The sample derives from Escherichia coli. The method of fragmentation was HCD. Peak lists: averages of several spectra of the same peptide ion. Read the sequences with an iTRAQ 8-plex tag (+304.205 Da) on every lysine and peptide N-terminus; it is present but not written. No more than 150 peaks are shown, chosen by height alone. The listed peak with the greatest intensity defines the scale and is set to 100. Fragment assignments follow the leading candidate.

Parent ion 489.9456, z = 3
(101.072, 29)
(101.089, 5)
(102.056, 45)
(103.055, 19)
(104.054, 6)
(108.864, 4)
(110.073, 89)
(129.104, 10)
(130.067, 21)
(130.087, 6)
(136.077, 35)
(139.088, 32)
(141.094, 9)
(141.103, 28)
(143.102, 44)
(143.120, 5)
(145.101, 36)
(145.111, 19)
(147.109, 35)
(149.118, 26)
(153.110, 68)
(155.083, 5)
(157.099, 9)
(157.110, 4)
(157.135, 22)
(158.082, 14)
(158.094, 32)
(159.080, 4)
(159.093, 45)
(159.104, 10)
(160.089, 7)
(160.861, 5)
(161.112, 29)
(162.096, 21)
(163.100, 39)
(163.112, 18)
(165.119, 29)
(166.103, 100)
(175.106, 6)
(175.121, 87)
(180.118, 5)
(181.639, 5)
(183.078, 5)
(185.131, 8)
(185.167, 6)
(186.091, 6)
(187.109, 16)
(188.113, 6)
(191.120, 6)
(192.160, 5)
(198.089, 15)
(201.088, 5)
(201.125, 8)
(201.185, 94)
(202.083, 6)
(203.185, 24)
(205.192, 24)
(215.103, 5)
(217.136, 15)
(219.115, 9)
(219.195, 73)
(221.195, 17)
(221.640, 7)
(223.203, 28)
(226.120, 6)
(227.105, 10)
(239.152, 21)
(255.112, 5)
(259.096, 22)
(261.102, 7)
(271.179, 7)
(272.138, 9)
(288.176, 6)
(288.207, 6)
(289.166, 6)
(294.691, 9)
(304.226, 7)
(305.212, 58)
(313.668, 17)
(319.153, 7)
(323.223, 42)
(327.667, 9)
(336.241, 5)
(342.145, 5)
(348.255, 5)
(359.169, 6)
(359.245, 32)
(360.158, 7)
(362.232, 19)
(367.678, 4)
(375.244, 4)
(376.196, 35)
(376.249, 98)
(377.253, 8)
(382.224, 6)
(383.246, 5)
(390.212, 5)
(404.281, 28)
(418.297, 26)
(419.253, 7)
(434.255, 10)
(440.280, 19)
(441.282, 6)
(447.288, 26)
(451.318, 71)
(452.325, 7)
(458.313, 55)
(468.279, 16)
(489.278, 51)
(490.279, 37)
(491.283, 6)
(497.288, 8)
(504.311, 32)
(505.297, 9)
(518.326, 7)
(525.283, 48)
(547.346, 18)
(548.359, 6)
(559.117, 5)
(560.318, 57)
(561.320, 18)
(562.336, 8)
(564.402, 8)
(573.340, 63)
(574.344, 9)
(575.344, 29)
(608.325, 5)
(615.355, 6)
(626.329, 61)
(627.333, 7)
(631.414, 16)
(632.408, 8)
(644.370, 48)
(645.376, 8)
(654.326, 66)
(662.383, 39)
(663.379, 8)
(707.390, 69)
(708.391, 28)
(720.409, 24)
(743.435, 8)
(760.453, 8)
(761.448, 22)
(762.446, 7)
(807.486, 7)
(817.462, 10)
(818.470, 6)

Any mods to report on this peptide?
No.

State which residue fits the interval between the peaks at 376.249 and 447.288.
The gap comes to 71.039. The residue that fits is alanine (A), residue mass 71.037.

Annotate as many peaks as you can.
- y1, 175.12
- y2, 289.17
- y3, 376.20
- y5, 560.32
- y6, 707.39
- b1, 376.25
- b2, 447.29
- b3, 504.31
- b4, 575.34
- b5, 662.38
- b6, 761.45
- y1-H2O, 157.11
- y1-NH3, 158.09
- y2-NH3, 272.14
- y3-NH3, 359.17
- b5-H2O, 644.37
- b6-H2O, 743.44
- a1, 348.26
- a4, 547.35
- whole tag, 305.21
- b1 iso1, 377.25
- a4 iso1, 548.36
- y5 iso1, 561.32
- b5-H2O iso1, 645.38
- b5 iso1, 663.38
- y6 iso1, 708.39
- b6 iso1, 762.45

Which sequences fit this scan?
* AAGASVFALSNR | confident

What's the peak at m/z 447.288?
m/z 447.288 is assigned as b2, that is, the first 2 residues (AA), charge 1+.

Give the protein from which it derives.
N-acetylmuramoyl-L-alanine amidase AmiA (amiA, P36548), residues 142 to 153.